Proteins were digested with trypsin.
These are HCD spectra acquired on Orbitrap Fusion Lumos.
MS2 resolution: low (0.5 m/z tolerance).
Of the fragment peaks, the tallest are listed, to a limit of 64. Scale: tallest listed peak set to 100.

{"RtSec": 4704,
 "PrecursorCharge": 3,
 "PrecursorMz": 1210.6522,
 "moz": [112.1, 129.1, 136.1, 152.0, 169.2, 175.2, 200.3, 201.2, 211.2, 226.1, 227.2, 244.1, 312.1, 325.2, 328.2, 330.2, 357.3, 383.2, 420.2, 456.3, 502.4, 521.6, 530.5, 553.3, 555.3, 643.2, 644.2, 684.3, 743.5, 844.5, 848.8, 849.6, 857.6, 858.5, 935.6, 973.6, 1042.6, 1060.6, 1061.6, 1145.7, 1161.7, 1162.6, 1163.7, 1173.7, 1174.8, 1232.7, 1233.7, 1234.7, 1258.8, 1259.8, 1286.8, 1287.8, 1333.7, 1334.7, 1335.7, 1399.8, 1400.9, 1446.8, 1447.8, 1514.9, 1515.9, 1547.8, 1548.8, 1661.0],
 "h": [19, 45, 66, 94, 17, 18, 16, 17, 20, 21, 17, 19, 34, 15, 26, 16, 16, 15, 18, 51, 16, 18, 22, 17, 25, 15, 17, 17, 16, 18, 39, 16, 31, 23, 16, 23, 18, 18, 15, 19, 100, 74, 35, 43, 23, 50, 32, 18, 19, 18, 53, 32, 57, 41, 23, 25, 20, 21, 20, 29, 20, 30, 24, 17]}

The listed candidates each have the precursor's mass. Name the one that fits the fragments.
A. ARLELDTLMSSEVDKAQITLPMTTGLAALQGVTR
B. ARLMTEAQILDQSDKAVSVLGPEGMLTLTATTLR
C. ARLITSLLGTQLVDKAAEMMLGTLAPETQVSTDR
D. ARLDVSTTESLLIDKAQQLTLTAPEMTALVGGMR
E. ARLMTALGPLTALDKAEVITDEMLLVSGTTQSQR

Answer D: ARLDVSTTESLLIDKAQQLTLTAPEMTALVGGMR. Matched b and y ion counts: 4 for A, 3 for B, 5 for C, 22 for D and 5 for E.

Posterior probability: 99%
Explained peaks: {"175.2": "y1", "200.3": "a2", "420.2": "y4", "456.3": "b4", "502.4": "y5-17", "555.3": "b5", "644.2": "b12^2", "743.5": "b7", "844.5": "b8", "857.6": "b16^2 or y24^3", "935.6": "y9", "973.6": "b9", "1060.6": "b10", "1145.7": "a11", "1161.7": "y11", "1162.6": "y11 iso1", "1173.7": "b11", "1174.8": "b11 iso1", "1232.7": "y12", "1233.7": "y12 iso1", "1286.8": "b12", "1287.8": "b12 iso1", "1333.7": "y13", "1334.7": "y13 iso1", "1399.8": "b13", "1400.9": "b13 iso1", "1446.8": "y14", "1447.8": "y14 iso1", "1514.9": "b14", "1515.9": "b14 iso1", "1547.8": "y15", "1548.8": "y15 iso1", "1661.0": "y16"}